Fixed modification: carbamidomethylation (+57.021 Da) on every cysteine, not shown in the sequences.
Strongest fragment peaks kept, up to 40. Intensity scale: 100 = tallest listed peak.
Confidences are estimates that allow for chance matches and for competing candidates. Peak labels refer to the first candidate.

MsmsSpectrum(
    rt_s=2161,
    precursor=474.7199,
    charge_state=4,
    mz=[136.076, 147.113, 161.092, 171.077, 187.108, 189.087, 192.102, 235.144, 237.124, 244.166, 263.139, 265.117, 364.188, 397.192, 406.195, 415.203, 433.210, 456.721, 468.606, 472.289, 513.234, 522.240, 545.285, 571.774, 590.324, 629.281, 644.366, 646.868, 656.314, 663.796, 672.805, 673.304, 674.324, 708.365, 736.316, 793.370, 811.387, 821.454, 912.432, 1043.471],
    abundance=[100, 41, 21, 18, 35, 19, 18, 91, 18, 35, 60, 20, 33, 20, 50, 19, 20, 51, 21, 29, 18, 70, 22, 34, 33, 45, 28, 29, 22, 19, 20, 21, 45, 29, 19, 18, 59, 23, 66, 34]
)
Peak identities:
* 147.113 = y1
* 545.285 = y4
* 674.324 = y5
* 811.387 = y6
* 406.195 = y6^2
* 912.432 = y7
* 456.721 = y7^2
* 1043.471 = y8
* 522.240 = y8^2
* 571.774 = y9^2
* 629.281 = y10^2
* 672.805 = y11^2
* 263.139 = b2
* 364.188 = b3
* 656.314 = y5-18
* 793.370 = y6-18
* 397.192 = y6-18^2
* 513.234 = y8-18^2
* 663.796 = y11-18^2
* 433.210 = b4-18
* 736.316 = b7-18
* 235.144 = a2
* 161.092 = TS-28 internal
* 171.077 = TS-18 internal
* 189.087 = TS internal
* 237.124 = YT-28 internal
* 265.117 = YT internal
* 136.076 = immonium Y
* 673.304 = y11^2 M+1
Peptide matches:
* VYTSTSDVMTHENFHK (0.99)
Modifications: none; Elemental formula: C82H122N22O28S; Bonds covered: 11 of 15; Taxon: Homo sapiens; Measured neutral mass: 1894.850 Da

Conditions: Biological source: Homo sapiens. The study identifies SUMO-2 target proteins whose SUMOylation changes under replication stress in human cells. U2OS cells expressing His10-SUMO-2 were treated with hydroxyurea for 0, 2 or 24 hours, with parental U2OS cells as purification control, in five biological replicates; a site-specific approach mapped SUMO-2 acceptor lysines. Proteins were digested with trypsin. Fragmentation type: HCD.